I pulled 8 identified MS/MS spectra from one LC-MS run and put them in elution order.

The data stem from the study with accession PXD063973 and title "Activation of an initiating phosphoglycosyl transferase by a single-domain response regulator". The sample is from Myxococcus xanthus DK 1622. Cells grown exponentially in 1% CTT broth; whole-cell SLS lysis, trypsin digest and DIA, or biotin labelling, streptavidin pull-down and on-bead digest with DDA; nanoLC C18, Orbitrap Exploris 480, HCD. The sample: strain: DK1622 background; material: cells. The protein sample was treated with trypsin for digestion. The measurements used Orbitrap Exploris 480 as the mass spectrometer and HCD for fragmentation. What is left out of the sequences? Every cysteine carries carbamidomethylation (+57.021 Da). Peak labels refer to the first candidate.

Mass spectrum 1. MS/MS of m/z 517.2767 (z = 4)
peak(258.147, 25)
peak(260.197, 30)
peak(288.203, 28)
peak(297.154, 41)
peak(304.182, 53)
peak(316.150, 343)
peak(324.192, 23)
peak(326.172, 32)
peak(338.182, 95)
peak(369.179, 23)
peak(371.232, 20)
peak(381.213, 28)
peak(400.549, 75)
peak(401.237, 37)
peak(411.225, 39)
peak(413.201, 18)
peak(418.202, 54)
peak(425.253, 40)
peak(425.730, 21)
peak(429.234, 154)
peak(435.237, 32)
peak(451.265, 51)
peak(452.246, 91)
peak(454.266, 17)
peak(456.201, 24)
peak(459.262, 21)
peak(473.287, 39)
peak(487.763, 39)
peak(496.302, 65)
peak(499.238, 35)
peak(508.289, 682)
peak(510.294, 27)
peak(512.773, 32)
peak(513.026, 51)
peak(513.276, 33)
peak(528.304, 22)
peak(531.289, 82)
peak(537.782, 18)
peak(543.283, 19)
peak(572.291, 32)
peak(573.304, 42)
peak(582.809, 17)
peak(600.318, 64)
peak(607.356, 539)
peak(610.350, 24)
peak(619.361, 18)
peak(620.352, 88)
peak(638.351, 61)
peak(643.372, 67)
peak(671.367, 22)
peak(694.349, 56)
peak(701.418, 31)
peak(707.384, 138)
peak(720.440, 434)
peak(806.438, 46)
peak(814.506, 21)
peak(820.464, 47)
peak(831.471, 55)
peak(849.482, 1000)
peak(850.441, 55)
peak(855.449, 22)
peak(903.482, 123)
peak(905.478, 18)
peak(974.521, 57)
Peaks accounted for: 288.20 y2, 400.55 y10+++, 452.25 y7++, 487.76 y8++, 496.30 y4, 512.77 precursor-H2O++++, 513.03 precursor-NH3++++, 513.28 precursor-NH3++++ 13C, 537.78 b10-H2O++, 543.28 y9-NH3++, 573.30 b11-H2O++, 600.32 y10++, 638.35 b6-NH3, 643.37 y5, 806.44 y6, 850.44 b8-NH3, 903.48 y7, 974.52 y8
Top candidate: QEGVKLPDPQAPYFAHLR (probable)
Neutral mass: 2065.078 Da

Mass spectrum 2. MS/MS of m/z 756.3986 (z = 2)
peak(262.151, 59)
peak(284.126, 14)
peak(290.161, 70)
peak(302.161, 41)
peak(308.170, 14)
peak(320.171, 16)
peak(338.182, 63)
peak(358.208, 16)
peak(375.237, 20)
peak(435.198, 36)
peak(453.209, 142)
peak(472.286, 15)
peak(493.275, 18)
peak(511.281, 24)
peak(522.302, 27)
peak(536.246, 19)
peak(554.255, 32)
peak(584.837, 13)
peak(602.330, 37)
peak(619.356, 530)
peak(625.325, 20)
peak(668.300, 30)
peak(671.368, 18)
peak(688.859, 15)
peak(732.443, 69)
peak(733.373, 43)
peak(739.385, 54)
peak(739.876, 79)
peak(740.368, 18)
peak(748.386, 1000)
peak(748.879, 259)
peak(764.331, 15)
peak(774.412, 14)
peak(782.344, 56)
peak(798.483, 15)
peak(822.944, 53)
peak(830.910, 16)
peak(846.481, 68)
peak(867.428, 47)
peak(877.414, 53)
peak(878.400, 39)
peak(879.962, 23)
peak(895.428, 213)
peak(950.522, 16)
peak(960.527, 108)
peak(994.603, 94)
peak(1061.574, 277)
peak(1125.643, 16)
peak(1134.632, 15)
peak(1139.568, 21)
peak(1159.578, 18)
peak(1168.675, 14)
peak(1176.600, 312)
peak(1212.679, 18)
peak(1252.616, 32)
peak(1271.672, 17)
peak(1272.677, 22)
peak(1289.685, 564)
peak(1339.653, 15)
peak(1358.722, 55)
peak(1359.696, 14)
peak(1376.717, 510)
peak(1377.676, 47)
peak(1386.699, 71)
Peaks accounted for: 358.21 y3-NH3, 375.24 y3, 472.29 y4, 798.48 y8, 994.60 y10, 1125.64 y11, 1212.68 y12
Top candidate: NGQSMPVGVGLPTVR (probable)
Protein: TldD protein (tldD, Q1D9D5)
Protein's organism: Myxococcus xanthus
Neutral mass: 1510.783 Da
Another precursor seems to contribute: HSLDTNNIPFLSR (2+, m/z 757.39): 262.15 y2, 338.18 b3, 453.21 b4, 522.30 y4, 554.26 b5, 619.36 y5, 668.30 b6, 732.44 y6, 782.34 b7, 846.48 y7, 895.43 b8, 960.53 y8, 1061.57 y9, 1176.60 y10, 1289.69 y11, 1376.72 y12

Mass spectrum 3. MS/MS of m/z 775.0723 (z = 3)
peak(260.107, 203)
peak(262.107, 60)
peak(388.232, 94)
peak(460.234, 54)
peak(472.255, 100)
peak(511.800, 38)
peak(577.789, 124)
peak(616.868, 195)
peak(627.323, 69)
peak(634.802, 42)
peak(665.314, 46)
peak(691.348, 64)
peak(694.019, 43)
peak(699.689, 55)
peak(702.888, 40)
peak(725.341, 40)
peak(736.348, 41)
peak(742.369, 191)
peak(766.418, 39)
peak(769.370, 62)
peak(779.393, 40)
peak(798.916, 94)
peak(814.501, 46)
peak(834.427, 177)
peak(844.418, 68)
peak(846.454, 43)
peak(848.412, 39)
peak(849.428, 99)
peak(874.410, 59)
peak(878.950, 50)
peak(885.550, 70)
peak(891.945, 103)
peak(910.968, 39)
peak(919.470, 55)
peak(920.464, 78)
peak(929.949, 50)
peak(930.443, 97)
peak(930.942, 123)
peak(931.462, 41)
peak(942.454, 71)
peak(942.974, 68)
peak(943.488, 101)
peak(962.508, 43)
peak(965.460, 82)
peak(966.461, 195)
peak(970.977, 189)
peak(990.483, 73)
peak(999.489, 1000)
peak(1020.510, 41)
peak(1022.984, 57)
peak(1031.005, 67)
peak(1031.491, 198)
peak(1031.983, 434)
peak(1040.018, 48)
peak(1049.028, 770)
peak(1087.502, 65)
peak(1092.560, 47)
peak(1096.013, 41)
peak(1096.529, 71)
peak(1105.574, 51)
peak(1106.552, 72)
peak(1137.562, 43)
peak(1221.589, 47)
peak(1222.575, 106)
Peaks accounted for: 388.23 y3, 577.79 y9++, 627.32 y10++, 699.69 y19+++, 742.37 y12++, 798.92 y13++, 834.43 y14++, 891.95 y15++, 910.97 b17++, 942.45 y16++, 970.98 y17++, 990.48 y18-H2O++, 999.49 y18++, 1040.02 y19-H2O++, 1049.03 y19++, 1105.57 y20++, 1137.56 y9-NH3
Top candidate: LLVGGTDAITEVPPDRWDVNR (confident)
Protein: Polyketide synthase type I (MXAN_4530, Q1D3S5)
Protein's organism: Myxococcus xanthus
Neutral mass: 2322.195 Da

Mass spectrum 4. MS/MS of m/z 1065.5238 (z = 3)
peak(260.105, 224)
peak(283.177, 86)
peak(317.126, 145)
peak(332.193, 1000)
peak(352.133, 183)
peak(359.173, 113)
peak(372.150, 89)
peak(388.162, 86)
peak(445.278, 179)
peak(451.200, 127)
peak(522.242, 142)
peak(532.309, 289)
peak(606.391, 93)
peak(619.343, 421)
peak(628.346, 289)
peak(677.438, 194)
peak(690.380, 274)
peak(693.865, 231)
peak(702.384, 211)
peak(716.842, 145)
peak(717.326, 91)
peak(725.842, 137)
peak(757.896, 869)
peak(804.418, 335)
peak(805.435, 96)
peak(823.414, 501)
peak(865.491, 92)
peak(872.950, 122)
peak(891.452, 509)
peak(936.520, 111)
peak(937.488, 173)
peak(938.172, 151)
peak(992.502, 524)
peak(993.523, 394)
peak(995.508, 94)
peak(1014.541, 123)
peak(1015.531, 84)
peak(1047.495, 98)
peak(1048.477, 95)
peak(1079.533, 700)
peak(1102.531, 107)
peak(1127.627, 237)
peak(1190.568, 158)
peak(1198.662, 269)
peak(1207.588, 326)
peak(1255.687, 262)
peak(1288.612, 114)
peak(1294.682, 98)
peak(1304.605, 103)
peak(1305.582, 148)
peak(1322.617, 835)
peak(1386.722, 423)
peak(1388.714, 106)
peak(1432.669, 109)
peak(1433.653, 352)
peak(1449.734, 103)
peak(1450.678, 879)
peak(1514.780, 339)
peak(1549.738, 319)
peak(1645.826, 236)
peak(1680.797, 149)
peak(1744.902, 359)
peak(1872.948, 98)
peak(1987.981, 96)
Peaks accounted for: 260.11 int(MQ), 283.18 int(GPK), 317.13 int(GMQ), 332.19 y3, 352.13 b3, 359.17 int(QMV), 372.15 int(QDQ), 388.16 int(AGMQ), 445.28 y4, 451.20 b4, 522.24 b5, 532.31 y5, 619.34 y6, 628.35 b13++, 690.38 y7, 693.87 b14++, 716.84 y14-H2O++, 717.33 y14-NH3++, 725.84 y14++, 757.90 b15++, 804.42 b8, 823.41 b16++, 872.95 b17++, 891.45 y9, 992.50 y10, 1014.54 b10, 1079.53 y11, 1127.63 b11, 1190.57 y12-NH3, 1198.66 b12, 1207.59 y12, 1255.69 b13, 1288.61 b25++, 1304.61 y13-H2O, 1305.58 y13-NH3, 1322.62 y13, 1386.72 b14, 1432.67 y14-H2O, 1433.65 y14-NH3, 1450.68 y14, 1514.78 b15, 1549.74 y15, 1645.83 b16, 1680.80 y16, 1744.90 b17, 1872.95 b18, 1987.98 b19
Top candidate: MGYVAGPKPLLAGMQMVQDQSTSNASSIGQK (confident)
Protein: Aminotransferase (MXAN_3386, Q1D6Z0)
Protein's organism: Myxococcus xanthus
Neutral mass: 3193.550 Da

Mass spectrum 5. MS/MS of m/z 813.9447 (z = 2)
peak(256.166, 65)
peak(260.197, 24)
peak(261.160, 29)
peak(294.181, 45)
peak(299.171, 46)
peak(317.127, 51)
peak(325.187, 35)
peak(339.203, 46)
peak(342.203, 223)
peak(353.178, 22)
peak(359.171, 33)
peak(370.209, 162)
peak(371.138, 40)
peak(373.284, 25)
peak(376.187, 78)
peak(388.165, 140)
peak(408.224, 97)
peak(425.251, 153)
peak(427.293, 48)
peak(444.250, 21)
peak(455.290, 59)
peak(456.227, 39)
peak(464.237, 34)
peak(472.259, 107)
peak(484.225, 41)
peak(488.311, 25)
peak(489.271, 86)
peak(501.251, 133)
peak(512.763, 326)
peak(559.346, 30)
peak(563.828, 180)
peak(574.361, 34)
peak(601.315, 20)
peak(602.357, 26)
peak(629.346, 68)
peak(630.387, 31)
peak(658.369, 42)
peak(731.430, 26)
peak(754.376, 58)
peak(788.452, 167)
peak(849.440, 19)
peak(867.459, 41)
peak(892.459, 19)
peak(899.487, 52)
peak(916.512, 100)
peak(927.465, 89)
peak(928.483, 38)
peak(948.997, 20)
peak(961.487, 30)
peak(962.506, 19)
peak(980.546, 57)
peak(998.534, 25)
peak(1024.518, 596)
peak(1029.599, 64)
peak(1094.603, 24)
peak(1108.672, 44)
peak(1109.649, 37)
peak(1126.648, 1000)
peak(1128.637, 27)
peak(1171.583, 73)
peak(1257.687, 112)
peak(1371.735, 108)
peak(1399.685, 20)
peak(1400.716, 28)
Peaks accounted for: 256.17 b3, 260.20 y2, 299.17 int(AIN), 339.20 int(PIQ), 353.18 b4-NH3, 370.21 b4, 373.28 y3, 456.23 int(INMP), 484.23 b5-NH3, 488.31 y4, 501.25 b5, 559.35 y5, 563.83 y11++, 629.35 y12++, 630.39 y6, 731.43 y7, 788.45 y8, 899.49 y9-NH3, 916.51 y9, 1029.60 y10, 1126.65 y11, 1257.69 y12, 1371.74 y13
Top candidate: AAINMPIQGTAADLIK (confident)
Protein: DNA polymerase I (polA, Q1D7R1)
Protein's organism: Myxococcus xanthus
Neutral mass: 1625.875 Da
Another precursor seems to contribute: LIDLFPPGDQQQVR (2+, m/z 813.44): 342.20 b3, 455.29 b4, 602.36 b5, 927.47 y8, 1024.52 y9, 1171.58 y10

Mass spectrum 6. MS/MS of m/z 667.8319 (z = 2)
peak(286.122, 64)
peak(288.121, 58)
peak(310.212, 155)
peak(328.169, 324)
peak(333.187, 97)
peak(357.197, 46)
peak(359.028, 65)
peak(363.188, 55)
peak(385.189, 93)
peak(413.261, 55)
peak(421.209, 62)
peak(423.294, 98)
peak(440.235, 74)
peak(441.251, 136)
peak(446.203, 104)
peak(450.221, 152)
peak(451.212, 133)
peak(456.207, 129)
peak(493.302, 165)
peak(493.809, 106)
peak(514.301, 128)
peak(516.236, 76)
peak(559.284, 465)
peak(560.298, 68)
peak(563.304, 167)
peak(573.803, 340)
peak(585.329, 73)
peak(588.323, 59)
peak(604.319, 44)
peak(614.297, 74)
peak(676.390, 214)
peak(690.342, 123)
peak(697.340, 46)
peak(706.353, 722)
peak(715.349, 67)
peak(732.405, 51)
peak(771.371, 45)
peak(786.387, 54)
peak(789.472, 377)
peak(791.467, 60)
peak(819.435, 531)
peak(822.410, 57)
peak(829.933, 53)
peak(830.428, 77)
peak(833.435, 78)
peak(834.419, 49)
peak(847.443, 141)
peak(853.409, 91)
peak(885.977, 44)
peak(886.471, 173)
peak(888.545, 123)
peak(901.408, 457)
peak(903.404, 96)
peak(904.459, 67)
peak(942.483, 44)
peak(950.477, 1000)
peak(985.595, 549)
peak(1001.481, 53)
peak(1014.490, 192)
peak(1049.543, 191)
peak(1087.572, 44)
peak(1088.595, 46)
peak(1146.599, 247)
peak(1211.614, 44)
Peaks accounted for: 286.12 b3, 288.12 int(EGT), 328.17 int(MPV), 333.19 y3, 357.20 a4, 385.19 b4, 441.25 int(PVMI), 516.24 b5, 559.28 y5, 573.80 y10++, 588.32 int(PVMIF), 706.35 y6, 819.44 y7, 950.48 y8, 1049.54 y9, 1146.60 y10
Top candidate: GMPVMIFPEGTR (confident)
Protein: 1-acyl-sn-glycerol-3-phosphate acyltransferase (MXAN_3969, Q1D5C4)
Protein's organism: Myxococcus xanthus
Neutral mass: 1333.649 Da
Another precursor seems to contribute: MKADPATADIPVIIISSEK (3+, m/z 667.03): 363.19 y3, 450.22 y4, 563.30 y5, 614.30 b6, 676.39 y6, 715.35 b7, 786.39 b8, 789.47 y7, 888.55 y8, 901.41 b9, 985.60 y9, 1014.49 b10

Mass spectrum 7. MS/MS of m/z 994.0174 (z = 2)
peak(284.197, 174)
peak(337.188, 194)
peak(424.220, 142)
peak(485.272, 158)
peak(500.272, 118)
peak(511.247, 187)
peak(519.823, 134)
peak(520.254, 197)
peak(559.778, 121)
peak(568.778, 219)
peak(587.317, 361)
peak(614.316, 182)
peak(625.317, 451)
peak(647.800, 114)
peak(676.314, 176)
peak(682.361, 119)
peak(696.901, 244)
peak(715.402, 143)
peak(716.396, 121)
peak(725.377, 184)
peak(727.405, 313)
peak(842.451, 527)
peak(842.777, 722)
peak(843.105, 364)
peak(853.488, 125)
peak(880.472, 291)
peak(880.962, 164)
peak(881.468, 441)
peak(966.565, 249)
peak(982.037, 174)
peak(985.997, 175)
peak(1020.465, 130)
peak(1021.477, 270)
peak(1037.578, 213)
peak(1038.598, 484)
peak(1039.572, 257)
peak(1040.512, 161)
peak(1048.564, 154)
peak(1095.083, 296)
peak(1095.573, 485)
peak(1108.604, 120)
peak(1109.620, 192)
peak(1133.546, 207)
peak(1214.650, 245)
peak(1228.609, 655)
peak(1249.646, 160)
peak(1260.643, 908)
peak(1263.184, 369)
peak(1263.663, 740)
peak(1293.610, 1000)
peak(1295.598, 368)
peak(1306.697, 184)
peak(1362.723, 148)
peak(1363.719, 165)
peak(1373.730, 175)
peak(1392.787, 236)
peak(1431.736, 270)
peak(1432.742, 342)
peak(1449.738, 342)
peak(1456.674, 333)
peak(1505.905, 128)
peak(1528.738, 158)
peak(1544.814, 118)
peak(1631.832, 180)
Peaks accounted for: 485.27 b4, 614.32 b5, 727.41 b6, 880.47 y15++, 1048.56 y9, 1260.64 y11, 1373.73 y12, 1631.83 y14
Top candidate: NLKEELPDCPVVFLTGR (probable)
Protein: Sigma-54 dependent DNA-binding reponse regulator Nla6 (nla6, Q1D552)
Protein's organism: Myxococcus xanthus
Neutral mass: 1986.020 Da

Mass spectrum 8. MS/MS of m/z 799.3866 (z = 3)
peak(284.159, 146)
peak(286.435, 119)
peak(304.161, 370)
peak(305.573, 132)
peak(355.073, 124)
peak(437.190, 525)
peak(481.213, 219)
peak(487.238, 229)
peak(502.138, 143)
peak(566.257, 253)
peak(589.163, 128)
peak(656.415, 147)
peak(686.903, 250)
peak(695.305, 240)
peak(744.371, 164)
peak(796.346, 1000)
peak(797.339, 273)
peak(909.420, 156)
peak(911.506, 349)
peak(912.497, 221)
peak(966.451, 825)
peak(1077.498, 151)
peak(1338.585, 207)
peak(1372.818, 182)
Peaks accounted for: 304.16 y2, 566.26 y4, 695.31 y5, 796.35 y6, 909.42 y7, 911.51 b9, 966.45 y8, 1077.50 y9-NH3, 1338.59 y11
Top candidate: APMISLANIFEDQGLTEFDER (probable)
Protein: DNA ligase (ligA, Q1D0P7)
Protein's organism: Myxococcus xanthus
Neutral mass: 2395.138 Da